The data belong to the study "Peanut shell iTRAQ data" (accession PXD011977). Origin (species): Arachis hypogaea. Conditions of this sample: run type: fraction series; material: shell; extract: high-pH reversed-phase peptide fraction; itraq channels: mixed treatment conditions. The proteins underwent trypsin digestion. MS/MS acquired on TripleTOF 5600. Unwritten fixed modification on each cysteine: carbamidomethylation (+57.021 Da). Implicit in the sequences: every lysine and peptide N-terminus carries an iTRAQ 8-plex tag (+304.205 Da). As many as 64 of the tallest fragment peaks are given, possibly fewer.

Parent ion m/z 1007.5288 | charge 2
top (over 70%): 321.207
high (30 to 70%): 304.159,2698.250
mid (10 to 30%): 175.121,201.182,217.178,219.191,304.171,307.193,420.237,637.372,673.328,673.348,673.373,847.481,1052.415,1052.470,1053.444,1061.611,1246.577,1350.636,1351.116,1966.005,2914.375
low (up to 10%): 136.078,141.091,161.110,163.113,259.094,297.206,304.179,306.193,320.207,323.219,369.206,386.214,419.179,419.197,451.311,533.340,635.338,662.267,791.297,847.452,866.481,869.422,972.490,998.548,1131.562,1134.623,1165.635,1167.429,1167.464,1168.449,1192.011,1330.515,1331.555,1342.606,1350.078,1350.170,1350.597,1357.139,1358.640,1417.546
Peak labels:
y1 175.121
b3 635.338
b5 869.422
parent-H2O²⁺ 998.548
Possible sequences:
- SENFSLSSSVTSIVPR [60%]